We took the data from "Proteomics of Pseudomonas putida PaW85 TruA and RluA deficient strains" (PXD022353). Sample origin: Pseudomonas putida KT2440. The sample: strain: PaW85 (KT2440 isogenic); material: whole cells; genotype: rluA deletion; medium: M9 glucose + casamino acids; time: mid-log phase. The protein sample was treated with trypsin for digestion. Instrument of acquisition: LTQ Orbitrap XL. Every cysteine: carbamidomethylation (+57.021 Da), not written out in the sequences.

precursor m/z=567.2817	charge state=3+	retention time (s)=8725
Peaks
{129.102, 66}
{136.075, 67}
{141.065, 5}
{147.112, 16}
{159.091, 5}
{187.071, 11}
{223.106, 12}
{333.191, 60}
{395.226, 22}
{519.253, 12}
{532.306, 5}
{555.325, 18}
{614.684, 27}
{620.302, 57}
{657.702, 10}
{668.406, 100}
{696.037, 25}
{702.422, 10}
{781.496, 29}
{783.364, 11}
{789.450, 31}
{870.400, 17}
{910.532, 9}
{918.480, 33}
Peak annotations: {"147.11": "y1+ +K", "333.19": "y2+ +W", "519.25": "y4+ +AD", "620.30": "y5+ +T", "783.36": "y6+ +Y", "870.40": "y7+ +S", "187.07": "b2+ +AD", "129.10": "y1-H2O+", "136.08": "imm Y", "159.09": "imm W"}
Best candidate: ADLKPFSASYTADWK
How sure: confident
Elemental formula: C79H114N18O24; Calculated mass: 1698.8253 Da; Intensity explained: 49%; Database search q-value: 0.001; Protein: Dehydrogenase (PP_1663, Q88MB1); Location: 19-33; Organism: Pseudomonas putida; Observed mass: 1698.823 Da; Order not fixed by the main ion series: A1-D2, L3-A8, A12-D13